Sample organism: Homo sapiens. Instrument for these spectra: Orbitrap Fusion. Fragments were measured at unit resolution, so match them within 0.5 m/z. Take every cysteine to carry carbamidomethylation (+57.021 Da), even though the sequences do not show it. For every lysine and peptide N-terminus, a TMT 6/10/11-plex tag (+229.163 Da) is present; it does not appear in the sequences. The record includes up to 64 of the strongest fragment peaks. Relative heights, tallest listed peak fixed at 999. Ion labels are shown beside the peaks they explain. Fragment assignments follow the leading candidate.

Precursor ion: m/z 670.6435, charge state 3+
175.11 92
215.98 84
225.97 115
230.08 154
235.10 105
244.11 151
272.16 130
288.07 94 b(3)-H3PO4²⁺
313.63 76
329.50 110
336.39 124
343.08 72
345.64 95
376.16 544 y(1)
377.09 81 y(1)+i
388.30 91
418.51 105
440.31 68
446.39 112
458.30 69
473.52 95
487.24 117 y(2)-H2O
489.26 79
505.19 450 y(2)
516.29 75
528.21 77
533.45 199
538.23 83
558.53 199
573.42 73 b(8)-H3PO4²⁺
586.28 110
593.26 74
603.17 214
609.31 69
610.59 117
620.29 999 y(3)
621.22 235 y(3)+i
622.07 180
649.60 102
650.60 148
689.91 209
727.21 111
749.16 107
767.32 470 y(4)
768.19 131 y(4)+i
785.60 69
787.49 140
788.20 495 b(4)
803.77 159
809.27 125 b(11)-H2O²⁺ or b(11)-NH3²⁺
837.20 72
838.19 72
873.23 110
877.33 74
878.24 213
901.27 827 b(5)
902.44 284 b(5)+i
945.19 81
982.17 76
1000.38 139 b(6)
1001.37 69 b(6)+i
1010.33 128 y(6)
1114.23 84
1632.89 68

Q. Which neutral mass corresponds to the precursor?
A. 2008.909 Da; that is (m/z − 1.00728) times 3.

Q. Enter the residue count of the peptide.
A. Residues: 12.

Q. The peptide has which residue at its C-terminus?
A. K (lysine).

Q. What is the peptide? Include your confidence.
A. S[+79.9663]M[+15.9949]EDLVNEFDEK
Assignment confidence: almost certain, 99%
Next best: none